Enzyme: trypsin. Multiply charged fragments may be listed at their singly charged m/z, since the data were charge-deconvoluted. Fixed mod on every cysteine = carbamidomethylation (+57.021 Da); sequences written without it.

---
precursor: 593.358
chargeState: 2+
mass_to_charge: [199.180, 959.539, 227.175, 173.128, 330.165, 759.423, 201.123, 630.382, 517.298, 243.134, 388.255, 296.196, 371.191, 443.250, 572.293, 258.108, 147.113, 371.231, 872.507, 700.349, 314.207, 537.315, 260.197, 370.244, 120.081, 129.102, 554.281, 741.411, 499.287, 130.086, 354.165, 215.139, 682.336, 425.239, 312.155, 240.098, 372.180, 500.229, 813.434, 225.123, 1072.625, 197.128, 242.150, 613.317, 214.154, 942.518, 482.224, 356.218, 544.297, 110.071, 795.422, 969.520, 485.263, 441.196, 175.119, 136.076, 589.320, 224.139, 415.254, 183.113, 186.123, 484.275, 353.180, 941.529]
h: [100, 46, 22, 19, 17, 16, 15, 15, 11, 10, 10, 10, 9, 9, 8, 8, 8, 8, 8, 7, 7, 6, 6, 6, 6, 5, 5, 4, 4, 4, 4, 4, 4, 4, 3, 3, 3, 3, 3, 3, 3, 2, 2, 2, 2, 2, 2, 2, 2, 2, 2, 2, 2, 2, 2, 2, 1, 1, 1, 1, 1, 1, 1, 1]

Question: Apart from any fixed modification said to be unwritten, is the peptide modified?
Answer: Modifications to report: none.

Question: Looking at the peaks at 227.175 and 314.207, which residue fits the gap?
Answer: Observed 87.032, residue mass 87.032, matched to serine (S).

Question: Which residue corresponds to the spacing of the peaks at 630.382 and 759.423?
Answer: Delta = 129.041; match: glutamate (E) (residue mass 129.043).

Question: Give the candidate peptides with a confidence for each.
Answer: LISLELEQIK - 0.99

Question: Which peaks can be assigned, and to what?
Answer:
  129.102 y1-H2O
  130.086 y1-NH3
  147.113 y1
  173.128 internal-IS-CO
  183.113 internal-IS-H2O
  199.180 a2
  201.123 internal-IS
  214.154 internal-QI-CO
  215.139 internal-LE-CO
  225.123 internal-LE-H2O
  227.175 b2
  240.098 internal-EQ-H2O
  242.150 internal-QI
  243.134 internal-LE
  258.108 internal-EQ
  260.197 y2
  296.196 b3-H2O
  312.155 internal-SLE-H2O
  314.207 b3
  330.165 internal-SLE
  353.180 internal-LEQ-H2O
  356.218 internal-LEL
  370.244 y3-H2O
  371.191 internal-LEQ
  371.231 y3-NH3
  388.255 y3
  443.250 internal-ISLE
  484.275 internal-LEQI
  485.263 internal-LELE
  499.287 y4-H2O
  517.298 y4
  630.382 y5
  741.411 y6-H2O
  759.423 y6
  872.507 y7
  941.529 y8-H2O
  942.518 y8-NH3
  959.539 y8
  1072.625 y9

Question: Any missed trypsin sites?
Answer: No site was missed.